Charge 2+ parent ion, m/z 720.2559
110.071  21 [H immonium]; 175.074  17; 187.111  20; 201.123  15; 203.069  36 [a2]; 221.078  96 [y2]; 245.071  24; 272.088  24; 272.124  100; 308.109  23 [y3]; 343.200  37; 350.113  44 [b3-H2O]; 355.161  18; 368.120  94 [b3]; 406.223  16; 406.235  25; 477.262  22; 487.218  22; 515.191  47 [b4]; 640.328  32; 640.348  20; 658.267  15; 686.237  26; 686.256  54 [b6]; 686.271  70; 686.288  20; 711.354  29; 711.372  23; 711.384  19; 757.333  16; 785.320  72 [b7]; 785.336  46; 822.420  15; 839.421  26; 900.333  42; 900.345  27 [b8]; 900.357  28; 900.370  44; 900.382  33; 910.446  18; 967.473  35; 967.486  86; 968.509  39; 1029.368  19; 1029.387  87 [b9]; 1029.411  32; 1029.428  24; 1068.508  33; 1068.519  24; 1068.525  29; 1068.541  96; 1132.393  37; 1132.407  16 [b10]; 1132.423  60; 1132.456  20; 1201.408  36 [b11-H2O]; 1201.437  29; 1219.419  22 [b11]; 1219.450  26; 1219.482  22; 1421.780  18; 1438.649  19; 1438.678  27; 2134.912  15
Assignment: DDHFGNVDECSSD - 0.99
Calculated mass: 1438.4943 Da
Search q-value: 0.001
Source protein: Lysosome-associated membrane glycoprotein 3 (LAMP3, Q9UQV4)
Location: 367-379
Organism: Homo sapiens
Order not fixed by the main ion series: D1-H3, G5-N6, S12-D13

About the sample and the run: Species of origin: Homo sapiens. Sample conditions: run type: fraction series; strain: IHW09090; material: HLA-homozygous B lymphoblastoid cells; medium: RPMI with 15% fetal bovine serum and sodium pyruvate; extract: HLA-DQ-bound peptides (SPVL3 antibody affinity eluate); fraction: RP-HPLC fraction 17. No digest: the peptides were measured without adding a protease. Source instrument: TripleTOF 5600.